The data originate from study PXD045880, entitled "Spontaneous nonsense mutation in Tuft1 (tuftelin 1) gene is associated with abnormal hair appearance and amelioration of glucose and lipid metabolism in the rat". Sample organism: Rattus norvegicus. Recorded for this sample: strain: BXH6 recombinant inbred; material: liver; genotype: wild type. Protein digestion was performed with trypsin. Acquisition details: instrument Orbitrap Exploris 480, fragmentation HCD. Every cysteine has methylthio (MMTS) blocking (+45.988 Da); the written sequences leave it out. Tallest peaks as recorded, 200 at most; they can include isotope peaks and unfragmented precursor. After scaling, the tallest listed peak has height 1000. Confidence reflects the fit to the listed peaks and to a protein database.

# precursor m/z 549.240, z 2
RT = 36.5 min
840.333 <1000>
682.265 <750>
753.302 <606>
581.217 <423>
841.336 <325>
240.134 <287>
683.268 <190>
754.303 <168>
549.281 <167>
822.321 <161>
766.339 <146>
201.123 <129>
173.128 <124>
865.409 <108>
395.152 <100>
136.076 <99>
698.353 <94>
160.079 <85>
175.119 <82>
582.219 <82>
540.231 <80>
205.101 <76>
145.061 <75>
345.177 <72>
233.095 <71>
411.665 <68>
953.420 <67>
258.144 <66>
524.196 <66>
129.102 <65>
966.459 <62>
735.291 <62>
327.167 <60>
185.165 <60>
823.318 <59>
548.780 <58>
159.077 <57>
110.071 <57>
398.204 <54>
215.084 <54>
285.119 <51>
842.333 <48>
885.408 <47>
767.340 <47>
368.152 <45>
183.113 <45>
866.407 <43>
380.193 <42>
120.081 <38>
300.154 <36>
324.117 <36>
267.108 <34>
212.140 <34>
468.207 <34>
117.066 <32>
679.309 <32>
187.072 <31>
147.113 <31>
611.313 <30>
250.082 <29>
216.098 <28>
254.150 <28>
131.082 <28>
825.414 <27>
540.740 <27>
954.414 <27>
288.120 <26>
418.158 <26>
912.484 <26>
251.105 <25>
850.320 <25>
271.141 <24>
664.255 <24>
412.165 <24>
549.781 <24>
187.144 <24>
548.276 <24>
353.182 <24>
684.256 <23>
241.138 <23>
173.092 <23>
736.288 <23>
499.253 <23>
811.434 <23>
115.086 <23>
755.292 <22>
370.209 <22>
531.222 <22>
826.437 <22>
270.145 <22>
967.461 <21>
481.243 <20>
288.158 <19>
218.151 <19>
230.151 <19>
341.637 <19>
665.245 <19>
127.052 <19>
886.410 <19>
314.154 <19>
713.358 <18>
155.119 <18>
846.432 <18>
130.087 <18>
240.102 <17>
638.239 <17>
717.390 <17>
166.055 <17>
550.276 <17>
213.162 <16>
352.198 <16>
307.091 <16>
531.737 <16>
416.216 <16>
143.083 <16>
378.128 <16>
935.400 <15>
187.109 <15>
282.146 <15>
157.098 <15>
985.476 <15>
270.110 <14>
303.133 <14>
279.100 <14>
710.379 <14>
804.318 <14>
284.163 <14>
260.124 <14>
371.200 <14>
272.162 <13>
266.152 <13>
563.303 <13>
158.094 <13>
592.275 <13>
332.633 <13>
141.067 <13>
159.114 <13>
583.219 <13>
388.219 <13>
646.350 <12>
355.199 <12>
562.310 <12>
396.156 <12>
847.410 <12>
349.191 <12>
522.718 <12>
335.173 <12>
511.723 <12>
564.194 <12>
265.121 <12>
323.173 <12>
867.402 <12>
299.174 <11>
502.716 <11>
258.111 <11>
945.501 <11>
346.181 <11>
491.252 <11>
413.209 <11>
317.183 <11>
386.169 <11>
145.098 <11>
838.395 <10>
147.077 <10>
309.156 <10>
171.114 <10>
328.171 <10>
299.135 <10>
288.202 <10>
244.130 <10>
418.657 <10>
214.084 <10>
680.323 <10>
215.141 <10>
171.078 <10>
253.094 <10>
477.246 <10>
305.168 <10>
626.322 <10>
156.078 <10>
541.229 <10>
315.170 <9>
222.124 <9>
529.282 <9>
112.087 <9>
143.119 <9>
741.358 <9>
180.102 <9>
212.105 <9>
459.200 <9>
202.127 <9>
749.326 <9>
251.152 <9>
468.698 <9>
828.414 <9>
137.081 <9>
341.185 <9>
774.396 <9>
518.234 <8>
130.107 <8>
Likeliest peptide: GSLSATGEACR
Confidence: 99%
PTMs: only the fixed ones
Elemental formula: C41H72N14O17S2
Monoisotopic mass: 1096.4641 Da
Bonds covered: 9 of 10
Source protein: Heparan sulfate proteoglycan 2 (Hspg2, F1LTJ5)
Protein's organism: Rattus norvegicus
Measured neutral mass: 1096.465 Da
Residues the ladder does not order: G1-S2
Annotated peaks: 840.333 = y8, 682.265 = y6, 753.302 = y7, 581.217 = y5, 841.336 = y8 isotope, 240.134 = b3-H2O, 683.268 = y6 isotope, 754.303 = y7 isotope, 822.321 = y8-H2O, 201.123 = int(SL), 173.128 = int(SL-CO), 395.152 = y3, 175.119 = y1, 582.219 = y5 isotope, 540.231 = precursor-H2O++, 145.061 = b2, 345.177 = b4, 411.665 = y8-H2O++, 953.420 = y9, 258.144 = b3, 524.196 = y4, 735.291 = y7-H2O, 327.167 = b4-H2O, 823.318 = y8-H2O isotope, 159.077 = int(SA), 398.204 = b5-H2O, 842.333 = y8 2nd isotope, 368.152 = y7-H2O++, 183.113 = int(SL-H2O), 324.117 = y2, 468.207 = y9-H2O++, 117.066 = a2, 187.072 = int(GE), 254.150 = int(LSA-H2O), 131.082 = int(SA-CO), 288.120 = int(TGE), 664.255 = y6-H2O, 412.165 = y8-H2O++ isotope, 241.138 = b3-H2O isotope, 173.092 = int(AT), 736.288 = y7-H2O isotope, 499.253 = b6-H2O, 270.145 = int(SLS-H2O), 288.158 = int(SLS), 230.151 = a3, 341.637 = y6++, 127.052 = b2-H2O, 307.091 = y2-NH3, 416.216 = b5, 378.128 = y3-NH3, 935.400 = y9-H2O, 270.110 = int(TGE-H2O), 260.124 = int(SAT), 272.162 = int(LSA), 158.094 = y1-NH3, 332.633 = y6-H2O++, 141.067 = int(SA-H2O), 583.219 = y5 2nd isotope, 388.219 = a5, 396.156 = y3 isotope, 511.723 = y10-H2O++, 564.194 = y5-NH3, 346.181 = b4 isotope, 317.183 = a4, 145.098 = int(AT-CO), 328.171 = b4-H2O isotope, 112.087 = imm. R-NH3, 202.127 = int(SL) isotope, 468.698 = y9-NH3++